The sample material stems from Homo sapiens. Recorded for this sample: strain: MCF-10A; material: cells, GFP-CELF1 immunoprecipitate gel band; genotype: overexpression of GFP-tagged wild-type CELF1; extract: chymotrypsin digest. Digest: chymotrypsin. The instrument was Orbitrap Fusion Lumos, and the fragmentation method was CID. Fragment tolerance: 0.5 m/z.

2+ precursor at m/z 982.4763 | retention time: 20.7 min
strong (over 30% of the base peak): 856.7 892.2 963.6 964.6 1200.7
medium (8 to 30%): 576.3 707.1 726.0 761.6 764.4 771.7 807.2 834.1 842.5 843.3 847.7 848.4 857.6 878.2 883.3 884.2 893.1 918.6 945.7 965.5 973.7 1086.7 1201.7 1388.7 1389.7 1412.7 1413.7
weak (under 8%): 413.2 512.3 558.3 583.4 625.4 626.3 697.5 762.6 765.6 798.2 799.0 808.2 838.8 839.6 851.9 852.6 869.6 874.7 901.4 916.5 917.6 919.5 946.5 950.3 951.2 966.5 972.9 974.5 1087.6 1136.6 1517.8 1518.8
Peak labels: 764.4 y7, 1388.7 y13, 1517.8 y14, 576.3 b5, 916.5 b8, 1086.7 b10, 1200.7 b11, 1412.7 b13, 707.1 b13^2, 771.7 b14^2, 807.2 b15^2, 856.7 b16^2, 892.2 b17^2, 558.3 b5-H2O, 973.7 prec-H2O^2, 765.6 y7 M+1, 1087.6 b10 M+1, 1201.7 b11 M+1, 1389.7 y13 M+1, 1413.7 b13 M+1, 1518.8 y14 M+1
Assignment: FNGKEPSRGINPDEAVAY
Posterior probability: 0.99
PTMs: none | Theoretical neutral mass: 1962.9436 Da | Precursor error: -2.8 ppm | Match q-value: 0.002 | Source protein: Endoplasmic reticulum chaperone BiP (HSPA5, P11021) | Protein positions: 379-396 | Organism: Homo sapiens | Order not fixed by the main ion series: F1-K4, P6-R8, G9-I10, P12-D13